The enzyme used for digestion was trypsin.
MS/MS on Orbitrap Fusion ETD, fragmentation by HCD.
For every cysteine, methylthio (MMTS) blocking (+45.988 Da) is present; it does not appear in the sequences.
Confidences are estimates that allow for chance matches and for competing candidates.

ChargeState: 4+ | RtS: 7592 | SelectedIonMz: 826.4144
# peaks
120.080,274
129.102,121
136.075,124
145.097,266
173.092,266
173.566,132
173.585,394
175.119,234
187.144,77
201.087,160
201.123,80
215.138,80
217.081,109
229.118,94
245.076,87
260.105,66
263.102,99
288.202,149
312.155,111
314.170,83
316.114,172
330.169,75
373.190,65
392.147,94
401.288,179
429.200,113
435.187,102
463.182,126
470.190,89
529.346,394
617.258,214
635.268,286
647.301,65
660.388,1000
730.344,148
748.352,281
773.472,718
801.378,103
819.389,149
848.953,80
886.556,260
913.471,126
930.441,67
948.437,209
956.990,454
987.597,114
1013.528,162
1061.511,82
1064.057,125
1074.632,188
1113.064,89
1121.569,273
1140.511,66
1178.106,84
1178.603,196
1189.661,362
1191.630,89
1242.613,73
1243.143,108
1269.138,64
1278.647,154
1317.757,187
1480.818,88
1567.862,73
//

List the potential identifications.
TAFDEAIAELDTLSEESYKDSTLIMQLLR, probability 99%

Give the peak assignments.
120.08,immonium F
136.08,immonium Y
145.10,a2
173.09,b2
175.12,y1
187.14,internal TL-CO
201.09,internal EA
201.12,internal LS
215.14,internal TL
217.08,internal DT
229.12,internal LD
245.08,internal DE
260.11,internal MQ
263.10,internal FD
288.20,y2
312.16,internal LDT-H2O
314.17,internal EAI
316.11,internal DEA
330.17,internal LDT
373.19,internal IMQ
392.15,internal FDE
401.29,y3
429.20,internal DEAI
435.19,b4
463.18,internal AFDE
529.35,y4
617.26,b6-H2O
635.27,b6
660.39,y5
730.34,b7-H2O
748.35,b7
773.47,y6
801.38,b8-H2O
819.39,b8
848.95,y14 2+
886.56,y7
913.47,y15 2+
948.44,b9
956.99,y16 2+
987.60,y8
1013.53,y17 2+
1061.51,b10
1064.06,y18 2+
1074.63,y9
1113.06,y19-NH3 2+
1121.57,y19 2+
1178.11,y20 2+
1178.60,y20 2+ 13C
1189.66,y10
1269.14,y22-H2O 2+
1317.76,y11
1480.82,y12
1567.86,y13